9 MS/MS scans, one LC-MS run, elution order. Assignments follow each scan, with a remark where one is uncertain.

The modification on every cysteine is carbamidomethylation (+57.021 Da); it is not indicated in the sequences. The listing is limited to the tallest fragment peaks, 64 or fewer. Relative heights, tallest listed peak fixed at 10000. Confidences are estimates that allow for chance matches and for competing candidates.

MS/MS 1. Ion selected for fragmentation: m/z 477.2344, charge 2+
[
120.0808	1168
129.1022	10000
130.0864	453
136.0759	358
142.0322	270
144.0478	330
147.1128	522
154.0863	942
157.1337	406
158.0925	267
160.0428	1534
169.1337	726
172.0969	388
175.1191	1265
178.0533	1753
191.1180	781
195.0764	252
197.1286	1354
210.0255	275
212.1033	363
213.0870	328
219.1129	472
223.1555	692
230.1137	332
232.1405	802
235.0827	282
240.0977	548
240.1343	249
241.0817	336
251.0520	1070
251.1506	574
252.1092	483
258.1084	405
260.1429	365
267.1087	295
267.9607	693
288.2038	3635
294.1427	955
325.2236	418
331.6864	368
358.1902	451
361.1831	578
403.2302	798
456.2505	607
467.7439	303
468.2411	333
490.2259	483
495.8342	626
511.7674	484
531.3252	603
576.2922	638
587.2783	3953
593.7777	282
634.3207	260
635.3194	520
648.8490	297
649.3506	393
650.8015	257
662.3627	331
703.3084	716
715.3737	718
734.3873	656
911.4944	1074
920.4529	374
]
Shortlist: none found

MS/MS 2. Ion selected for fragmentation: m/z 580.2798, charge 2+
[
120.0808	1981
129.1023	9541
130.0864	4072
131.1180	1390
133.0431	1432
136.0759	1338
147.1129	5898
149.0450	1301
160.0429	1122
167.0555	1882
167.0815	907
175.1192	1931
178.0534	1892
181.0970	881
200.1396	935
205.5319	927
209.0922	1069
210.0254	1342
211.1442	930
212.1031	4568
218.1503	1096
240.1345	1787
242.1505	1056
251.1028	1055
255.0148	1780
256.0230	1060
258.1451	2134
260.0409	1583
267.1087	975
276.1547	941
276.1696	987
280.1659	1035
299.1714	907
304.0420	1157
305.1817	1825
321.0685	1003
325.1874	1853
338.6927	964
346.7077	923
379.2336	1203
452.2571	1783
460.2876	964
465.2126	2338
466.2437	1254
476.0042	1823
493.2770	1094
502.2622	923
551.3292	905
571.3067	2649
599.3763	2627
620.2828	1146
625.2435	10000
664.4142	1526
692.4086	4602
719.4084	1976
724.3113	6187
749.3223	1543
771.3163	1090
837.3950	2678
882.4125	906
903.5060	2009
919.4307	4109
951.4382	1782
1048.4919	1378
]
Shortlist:
1. KM(ox)EGHDGIEK (confidence 0.25)
2. anything else (confidence 0.75)
Peaks accounted for:
  129.1023 y1-H2O
  147.1129 y1
  130.0864 y1-NH3
  258.1451 y2-H2O
  771.3163 b7
  276.1547 y2
Probable second peptide in the scan: KAHEILPNLVCCSAK, 3+, precursor 580.64. Ions: b2 200.1396, y2 218.1503, y3 305.1817, y4 465.2126, b4 466.2437, y5 625.2435, b6 692.4086, y6 724.3113, y7 837.3950, b8 903.5060, y8 951.4382, y9 1048.4919

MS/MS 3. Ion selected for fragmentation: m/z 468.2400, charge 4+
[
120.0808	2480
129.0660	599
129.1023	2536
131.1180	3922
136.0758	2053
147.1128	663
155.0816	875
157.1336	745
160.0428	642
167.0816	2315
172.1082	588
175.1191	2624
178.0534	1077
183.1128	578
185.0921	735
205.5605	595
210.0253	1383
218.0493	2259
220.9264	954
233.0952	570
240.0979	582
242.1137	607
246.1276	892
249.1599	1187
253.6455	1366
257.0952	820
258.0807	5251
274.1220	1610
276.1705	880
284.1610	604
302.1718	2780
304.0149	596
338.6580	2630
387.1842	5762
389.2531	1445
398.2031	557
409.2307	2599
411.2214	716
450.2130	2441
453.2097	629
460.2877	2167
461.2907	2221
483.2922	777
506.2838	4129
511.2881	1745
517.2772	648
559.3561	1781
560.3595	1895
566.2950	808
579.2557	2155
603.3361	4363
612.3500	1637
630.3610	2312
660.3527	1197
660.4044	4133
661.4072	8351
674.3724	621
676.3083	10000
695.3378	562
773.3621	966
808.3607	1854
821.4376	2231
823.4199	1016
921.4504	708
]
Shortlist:
1. EMLSHLDLEQAPPPHR (confidence 0.90)
Intensity explained: 18%
Peaks accounted for:
  603.3361 y5
  506.2838 y4
  302.1718 y5^2+
  175.1191 y1
  409.2307 y3
  808.3607 b7-H2O
  253.6455 y4^2+
  921.4504 b8-H2O
  674.3724 y6
  233.0952 a2
Probable second peptide in the scan: FKIPGSPPESMGR, 3+, precursor 468.24. Ions: b2 276.1705, b3 389.2531, y4 450.2130, y5 579.2557, b6 630.3610, y6 676.3083, y7 773.3621

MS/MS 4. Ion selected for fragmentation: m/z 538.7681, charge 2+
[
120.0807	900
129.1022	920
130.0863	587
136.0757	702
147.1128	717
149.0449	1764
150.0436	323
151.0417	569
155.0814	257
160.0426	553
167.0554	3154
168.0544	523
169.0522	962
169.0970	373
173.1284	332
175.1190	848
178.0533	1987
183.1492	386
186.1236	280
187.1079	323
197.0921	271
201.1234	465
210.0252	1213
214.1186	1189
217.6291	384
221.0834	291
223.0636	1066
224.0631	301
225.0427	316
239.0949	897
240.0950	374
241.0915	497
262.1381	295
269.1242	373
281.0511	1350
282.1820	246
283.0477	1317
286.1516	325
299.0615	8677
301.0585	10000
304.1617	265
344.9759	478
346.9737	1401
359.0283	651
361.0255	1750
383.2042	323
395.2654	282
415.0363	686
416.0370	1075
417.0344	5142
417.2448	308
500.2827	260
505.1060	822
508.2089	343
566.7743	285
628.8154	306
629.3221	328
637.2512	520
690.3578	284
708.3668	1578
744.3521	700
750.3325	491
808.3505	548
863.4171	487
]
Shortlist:
1. VNLLEMDDK (confidence 0.90)
Intensity explained: 9%
Peaks accounted for:
  214.1186 b2
  129.1022 y1-H2O
  147.1128 y1
  130.0863 y1-NH3
  637.2512 y5
  750.3325 y6
  863.4171 y7
  508.2089 y4
  262.1381 y2
  186.1236 a2
  197.0921 b2-NH3
Probable second peptide in the scan: ERPPLDVDEM(ox)LER, 3+, precursor 538.93. Ions: y1 175.1190, b2 286.1516, y2 304.1617, b3 383.2042, y3 417.2448, b6 708.3668, y6 808.3505

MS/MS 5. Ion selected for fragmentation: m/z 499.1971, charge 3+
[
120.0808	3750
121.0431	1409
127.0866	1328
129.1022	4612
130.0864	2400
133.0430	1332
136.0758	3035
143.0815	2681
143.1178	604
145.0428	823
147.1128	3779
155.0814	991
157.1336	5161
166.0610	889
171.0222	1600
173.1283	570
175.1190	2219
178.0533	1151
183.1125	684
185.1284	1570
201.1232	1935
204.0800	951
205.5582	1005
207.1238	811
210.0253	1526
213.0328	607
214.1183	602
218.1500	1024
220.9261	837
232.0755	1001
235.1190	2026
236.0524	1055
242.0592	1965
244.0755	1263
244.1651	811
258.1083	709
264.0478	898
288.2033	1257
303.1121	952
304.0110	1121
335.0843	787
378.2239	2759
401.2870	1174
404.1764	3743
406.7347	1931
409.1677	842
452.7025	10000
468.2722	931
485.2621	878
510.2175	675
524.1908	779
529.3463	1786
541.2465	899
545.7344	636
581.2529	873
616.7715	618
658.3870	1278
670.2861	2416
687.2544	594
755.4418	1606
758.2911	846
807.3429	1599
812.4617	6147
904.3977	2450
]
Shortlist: unknown

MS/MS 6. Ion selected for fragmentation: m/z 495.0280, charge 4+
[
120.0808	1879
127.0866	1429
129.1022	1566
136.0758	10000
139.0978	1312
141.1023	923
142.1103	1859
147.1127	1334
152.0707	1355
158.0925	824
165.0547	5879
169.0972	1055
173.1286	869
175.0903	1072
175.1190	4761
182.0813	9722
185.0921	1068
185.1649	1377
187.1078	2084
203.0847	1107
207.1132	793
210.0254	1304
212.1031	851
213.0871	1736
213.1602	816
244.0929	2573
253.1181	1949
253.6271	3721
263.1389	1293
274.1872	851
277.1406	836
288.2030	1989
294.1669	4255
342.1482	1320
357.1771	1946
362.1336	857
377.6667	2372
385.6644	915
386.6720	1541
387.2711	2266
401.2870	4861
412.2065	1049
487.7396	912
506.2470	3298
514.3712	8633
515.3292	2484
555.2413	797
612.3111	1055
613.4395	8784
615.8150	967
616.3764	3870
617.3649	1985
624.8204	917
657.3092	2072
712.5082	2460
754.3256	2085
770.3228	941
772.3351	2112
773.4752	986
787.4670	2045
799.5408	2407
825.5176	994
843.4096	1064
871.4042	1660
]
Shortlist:
1. RPKDDPNPAIGSITQLVR (confidence 0.90)
Intensity explained: 14%
Peaks accounted for:
  175.1190 y1
  616.3764 y5
  515.3292 y4
  387.2711 y3
  612.3111 b5
  412.2065 b7^2+
  615.8150 b12-H2O^2+
  624.8204 b12^2+
  487.7396 b9-NH3^2+
  274.1872 y2
  158.0925 y1-NH3

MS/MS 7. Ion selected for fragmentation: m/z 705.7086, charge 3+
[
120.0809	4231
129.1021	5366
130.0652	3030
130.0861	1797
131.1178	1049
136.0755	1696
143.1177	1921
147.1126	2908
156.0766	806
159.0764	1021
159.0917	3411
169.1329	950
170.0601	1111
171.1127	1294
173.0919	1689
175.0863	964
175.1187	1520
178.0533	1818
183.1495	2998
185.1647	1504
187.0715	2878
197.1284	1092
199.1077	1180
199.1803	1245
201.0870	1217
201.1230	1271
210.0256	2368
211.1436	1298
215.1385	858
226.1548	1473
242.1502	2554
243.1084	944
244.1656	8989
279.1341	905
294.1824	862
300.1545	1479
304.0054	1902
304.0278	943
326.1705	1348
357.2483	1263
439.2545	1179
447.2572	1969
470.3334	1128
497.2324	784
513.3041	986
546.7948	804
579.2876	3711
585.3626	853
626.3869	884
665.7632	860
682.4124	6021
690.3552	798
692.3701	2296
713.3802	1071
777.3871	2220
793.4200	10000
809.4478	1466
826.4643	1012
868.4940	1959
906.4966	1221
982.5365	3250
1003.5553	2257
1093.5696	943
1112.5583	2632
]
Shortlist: no reliable match

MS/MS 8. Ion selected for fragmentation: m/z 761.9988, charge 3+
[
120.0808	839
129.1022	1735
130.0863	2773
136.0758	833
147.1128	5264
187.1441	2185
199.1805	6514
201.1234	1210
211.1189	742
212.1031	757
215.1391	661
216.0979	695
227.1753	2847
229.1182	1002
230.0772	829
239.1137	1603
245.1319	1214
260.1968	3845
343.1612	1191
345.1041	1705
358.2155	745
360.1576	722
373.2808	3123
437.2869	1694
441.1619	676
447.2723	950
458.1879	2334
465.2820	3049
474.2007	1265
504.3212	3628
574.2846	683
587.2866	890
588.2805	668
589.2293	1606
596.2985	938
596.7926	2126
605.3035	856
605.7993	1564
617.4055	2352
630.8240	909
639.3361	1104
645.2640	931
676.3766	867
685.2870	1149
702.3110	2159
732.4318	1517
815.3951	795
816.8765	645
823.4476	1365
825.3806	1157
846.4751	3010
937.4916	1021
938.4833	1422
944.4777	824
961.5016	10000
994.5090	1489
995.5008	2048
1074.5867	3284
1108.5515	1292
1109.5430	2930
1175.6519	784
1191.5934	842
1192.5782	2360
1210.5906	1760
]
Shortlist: no reliable match

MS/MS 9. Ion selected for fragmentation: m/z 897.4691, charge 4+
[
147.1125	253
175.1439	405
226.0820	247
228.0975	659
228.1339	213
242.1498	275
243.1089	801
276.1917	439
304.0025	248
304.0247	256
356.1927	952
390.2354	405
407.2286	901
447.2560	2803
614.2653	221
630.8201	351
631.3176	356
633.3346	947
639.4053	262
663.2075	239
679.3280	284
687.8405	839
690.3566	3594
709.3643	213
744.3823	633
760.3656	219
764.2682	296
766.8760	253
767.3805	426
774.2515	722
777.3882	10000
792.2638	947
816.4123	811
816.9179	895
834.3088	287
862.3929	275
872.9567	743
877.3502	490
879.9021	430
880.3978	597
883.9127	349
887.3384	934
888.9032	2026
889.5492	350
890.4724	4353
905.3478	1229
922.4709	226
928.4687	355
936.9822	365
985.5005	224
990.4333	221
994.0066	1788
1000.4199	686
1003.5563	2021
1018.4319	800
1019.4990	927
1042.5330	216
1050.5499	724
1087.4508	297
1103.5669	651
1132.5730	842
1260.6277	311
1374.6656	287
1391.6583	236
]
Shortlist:
1. DGLNSPNHAIIQNLINQLVDQSVPRPSCVPYK (confidence 0.90)
Intensity explained: 26%
Peaks accounted for:
  994.0066 y17^2+
  356.1927 internal IQN
  1019.4990 b10
  407.2286 y3
  816.9179 y14^2+ 13C
  1132.5730 b11
  687.8405 b13^2+
  816.4123 y14^2+
  872.9567 y15^2+
  1050.5499 y18^2+
  1103.5669 y9
  744.3823 b14^2+
  767.3805 y13^2+ 13C
  936.9822 y16^2+
  631.3176 b12^2+ 13C
  928.4687 y16-NH3^2+
  630.8201 b12^2+
  1260.6277 b12
  1374.6656 b13
  679.3280 b13-NH3^2+
  766.8760 y13^2+
  147.1125 y1
  985.5005 y17-NH3^2+
  709.3643 y12^2+

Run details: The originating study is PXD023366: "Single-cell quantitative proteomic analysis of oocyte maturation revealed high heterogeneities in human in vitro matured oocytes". The analysed material came from Homo sapiens. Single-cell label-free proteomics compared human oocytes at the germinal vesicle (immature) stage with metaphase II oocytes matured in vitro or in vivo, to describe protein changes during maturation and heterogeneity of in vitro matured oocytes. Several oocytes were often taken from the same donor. Conditions of this sample: material: oocyte (single cell); time: metaphase II; treatment: in vivo maturation. The peptides come from proteins digested with trypsin. The spectra come from Q Exactive HF, and fragmentation was by HCD.